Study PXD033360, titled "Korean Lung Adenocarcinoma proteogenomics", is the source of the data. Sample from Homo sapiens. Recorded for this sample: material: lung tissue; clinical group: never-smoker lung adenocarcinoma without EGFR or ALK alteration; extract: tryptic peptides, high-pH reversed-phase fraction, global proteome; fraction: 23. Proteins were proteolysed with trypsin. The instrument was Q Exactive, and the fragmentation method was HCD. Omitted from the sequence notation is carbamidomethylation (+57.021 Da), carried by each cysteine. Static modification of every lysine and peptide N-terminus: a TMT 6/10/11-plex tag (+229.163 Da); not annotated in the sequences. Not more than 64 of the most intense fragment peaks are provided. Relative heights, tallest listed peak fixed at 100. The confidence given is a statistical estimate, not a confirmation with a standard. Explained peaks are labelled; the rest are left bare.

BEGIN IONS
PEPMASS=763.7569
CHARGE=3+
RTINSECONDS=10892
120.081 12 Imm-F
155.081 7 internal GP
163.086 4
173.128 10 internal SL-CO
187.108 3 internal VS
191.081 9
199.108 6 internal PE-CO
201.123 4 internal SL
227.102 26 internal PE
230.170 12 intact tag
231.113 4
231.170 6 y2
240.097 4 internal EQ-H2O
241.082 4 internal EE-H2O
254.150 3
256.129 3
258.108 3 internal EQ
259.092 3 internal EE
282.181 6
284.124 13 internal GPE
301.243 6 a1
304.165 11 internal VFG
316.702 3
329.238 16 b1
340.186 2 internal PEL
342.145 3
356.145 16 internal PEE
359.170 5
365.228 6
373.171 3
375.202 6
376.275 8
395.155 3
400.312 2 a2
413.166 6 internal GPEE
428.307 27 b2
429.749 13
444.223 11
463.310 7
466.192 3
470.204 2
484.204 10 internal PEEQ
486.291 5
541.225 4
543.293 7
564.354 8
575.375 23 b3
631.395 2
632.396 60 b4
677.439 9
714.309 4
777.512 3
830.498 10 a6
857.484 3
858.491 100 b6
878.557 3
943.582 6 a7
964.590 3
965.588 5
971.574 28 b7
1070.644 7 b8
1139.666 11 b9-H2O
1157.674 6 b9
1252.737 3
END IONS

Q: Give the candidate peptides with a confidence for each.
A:
1) VVFGPELVSLGPEEQFTVL - 0.99